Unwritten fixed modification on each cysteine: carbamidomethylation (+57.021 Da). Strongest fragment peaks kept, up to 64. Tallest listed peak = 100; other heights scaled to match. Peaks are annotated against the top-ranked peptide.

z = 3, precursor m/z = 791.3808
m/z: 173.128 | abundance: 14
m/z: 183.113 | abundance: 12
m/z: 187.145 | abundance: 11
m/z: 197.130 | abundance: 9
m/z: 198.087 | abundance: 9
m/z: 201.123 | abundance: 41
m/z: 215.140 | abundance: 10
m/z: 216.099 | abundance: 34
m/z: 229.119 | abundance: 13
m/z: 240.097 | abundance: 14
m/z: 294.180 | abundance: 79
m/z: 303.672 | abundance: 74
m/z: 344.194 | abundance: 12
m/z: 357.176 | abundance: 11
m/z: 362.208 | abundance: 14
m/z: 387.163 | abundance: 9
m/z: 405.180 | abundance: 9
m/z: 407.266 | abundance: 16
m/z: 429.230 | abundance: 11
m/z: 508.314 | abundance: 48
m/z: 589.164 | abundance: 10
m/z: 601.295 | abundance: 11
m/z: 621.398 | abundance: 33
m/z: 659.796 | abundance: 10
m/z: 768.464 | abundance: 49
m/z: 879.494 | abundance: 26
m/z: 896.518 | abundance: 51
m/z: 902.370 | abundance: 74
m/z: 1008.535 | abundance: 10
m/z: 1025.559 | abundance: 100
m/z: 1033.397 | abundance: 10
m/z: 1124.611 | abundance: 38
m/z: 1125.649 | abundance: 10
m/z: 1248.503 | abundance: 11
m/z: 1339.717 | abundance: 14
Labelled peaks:
294.180 → y2 +FK
407.266 → y3 +I
508.314 → y4 +T
621.398 → y5 +L
768.464 → y6 +F
896.518 → y7 +Q
1025.559 → y8 +E
1339.717 → y11 +SQV
201.123 → b2 +LS
429.230 → b4 +LD
902.370 → b8
1033.397 → b9 +M
1248.503 → b11 +SQ
879.494 → y7-NH3
1008.535 → y8-NH3
183.113 → b2-H2O
173.128 → a2
187.145 → int. LT-CO
197.130 → int. LT-H2O
198.087 → int. SQ-H2O
215.140 → int. LT
216.099 → int. SQ
229.119 → int. LD
344.194 → int. FLT-H2O
357.176 → int. QVE
362.208 → int. FLT
First choice: LSLDEDNDMSQVEQFLTIFK
Confidence: 0.99
Other candidates: none
Formula: C104H162N24O37S
Share of listed intensity explained: 79%
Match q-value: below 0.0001
Protein's organism: Streptococcus mutans
Measured neutral mass: 2371.121 Da

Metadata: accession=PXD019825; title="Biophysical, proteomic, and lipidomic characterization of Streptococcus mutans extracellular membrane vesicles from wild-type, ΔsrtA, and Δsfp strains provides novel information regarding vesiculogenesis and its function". Origin (species): Streptococcus mutans serotype C. Recorded for this sample: material: cytoplasmic membrane; medium: Terleckyj defined medium; genotype: wild type. Proteins were digested with trypsin. Data acquired on Q Exactive HF.